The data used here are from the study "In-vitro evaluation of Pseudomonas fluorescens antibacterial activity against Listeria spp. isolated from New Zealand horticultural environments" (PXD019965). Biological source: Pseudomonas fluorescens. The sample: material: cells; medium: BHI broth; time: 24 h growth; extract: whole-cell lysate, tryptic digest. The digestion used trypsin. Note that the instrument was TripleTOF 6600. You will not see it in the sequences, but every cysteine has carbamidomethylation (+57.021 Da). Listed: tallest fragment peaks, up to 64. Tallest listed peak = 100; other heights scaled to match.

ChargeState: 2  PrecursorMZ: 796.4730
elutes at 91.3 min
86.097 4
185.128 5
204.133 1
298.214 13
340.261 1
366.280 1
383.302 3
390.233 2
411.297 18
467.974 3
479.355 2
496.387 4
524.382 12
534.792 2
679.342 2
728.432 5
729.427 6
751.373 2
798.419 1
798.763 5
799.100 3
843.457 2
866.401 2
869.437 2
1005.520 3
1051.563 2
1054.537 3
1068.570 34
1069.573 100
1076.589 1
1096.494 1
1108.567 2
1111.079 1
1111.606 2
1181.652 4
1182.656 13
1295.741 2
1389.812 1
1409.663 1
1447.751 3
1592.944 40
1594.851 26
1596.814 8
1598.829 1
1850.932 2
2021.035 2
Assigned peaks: 86.097 Imm-L/I, 185.128 b2, 204.133 y2, 298.214 b3, 340.261 LLL internal, 383.302 a4, 390.233 y4, 411.297 b4, 496.387 a5, 524.382 b5, 534.792 y11^2+, 728.432 y8, 843.457 y9, 1068.570 y11, 1181.652 y12, 1389.812 y14-H2O
Sequence: IALLLPQDGPLASVGK
Match confidence: 0.99
PTMs: none
Precursor error: -1.9 ppm
Cleavages seen: 8 of 15
Precursor neutral mass: 1590.931 Da